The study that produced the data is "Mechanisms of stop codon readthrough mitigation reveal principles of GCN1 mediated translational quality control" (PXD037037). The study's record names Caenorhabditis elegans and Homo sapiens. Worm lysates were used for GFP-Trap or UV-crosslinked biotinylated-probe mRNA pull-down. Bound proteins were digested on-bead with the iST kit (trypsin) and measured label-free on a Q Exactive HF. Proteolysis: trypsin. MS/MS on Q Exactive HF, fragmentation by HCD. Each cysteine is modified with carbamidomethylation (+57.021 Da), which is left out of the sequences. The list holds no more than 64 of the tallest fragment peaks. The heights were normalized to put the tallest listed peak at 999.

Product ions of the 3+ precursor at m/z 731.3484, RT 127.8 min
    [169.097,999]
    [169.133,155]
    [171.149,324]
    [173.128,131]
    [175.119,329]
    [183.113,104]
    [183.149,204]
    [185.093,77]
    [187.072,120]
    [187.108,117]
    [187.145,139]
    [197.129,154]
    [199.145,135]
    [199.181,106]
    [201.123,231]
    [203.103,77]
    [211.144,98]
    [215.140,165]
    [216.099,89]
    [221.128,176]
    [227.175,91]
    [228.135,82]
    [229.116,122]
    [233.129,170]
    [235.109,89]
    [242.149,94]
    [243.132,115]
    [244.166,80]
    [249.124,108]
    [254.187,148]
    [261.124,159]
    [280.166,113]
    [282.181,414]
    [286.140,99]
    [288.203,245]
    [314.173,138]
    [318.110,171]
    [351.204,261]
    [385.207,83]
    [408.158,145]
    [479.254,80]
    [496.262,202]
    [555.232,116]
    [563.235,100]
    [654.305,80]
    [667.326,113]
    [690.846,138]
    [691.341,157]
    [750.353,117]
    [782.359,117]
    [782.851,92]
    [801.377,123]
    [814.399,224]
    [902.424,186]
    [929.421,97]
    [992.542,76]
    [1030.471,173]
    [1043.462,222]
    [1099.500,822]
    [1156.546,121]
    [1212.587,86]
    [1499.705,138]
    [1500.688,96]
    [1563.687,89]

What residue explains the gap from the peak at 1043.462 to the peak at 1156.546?
The residue matching the gap of 113.084 is leucine or isoleucine (L/I), residue mass 113.084.

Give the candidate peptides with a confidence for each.
VVDAMLPYM[Oxidation]INDFGNPHSR
Confidence in the match: secure

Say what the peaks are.
m/z 175.119: y(1) +R
m/z 496.262: y(4) +PHS
m/z 667.326: y(6) +GN
m/z 814.399: y(7) +F
m/z 929.421: y(8) +D
m/z 1043.462: y(9) +N
m/z 1156.546: y(10) +I
m/z 1563.687: y(13) +PYM[Oxidation]
m/z 782.359: y(13)++
m/z 199.145: b(2) +VV
m/z 314.173: b(3) +D
m/z 385.207: b(4) +A
m/z 1499.705: y(13)-CH4SO
m/z 750.353: y(13)-CH4SO++
m/z 171.149: a(2)
m/z 286.140: VDA internal
m/z 318.110: DAM internal
m/z 408.158: PYM[Oxidation] internal

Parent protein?
cysteine desulfurase (nfs-1, O61741, Caenorhabditis elegans), residues 27 to 45.